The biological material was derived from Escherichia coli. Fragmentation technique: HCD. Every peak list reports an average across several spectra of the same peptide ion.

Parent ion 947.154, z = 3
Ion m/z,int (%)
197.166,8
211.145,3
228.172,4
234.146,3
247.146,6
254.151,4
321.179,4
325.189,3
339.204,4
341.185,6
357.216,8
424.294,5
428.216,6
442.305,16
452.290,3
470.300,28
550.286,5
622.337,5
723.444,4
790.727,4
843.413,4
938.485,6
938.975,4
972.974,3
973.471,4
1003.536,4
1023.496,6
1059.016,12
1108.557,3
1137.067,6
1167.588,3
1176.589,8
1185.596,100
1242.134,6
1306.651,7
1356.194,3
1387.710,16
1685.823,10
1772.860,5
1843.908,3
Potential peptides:
* KVEIPGVATTASPSSEVGRFFETQSSK (confidence 99%)
Elemental formula: C124H199N33O43; Intensity explained: 79%
Ions assigned:
211.145	b2-NH3+
228.172	b2+
234.146	y2+
254.151	internal PGV
321.179	y3+
325.189	internal PGVA
339.204	b3-H2O+
357.216	b3+
442.305	a4+
452.290	b4-H2O+
470.300	b4+
550.286	y5+
723.444	b7+
843.413	y15++
972.974	y18++
973.471	y8+
1023.496	y19++
1059.016	y20++
1108.557	y21++
1137.067	y22++
1176.589	y23-H2O++
1185.596	y23++
1242.134	y24++
1306.651	y25++
1356.194	y26++
1685.823	y15+
1772.860	y16+
1843.908	y17+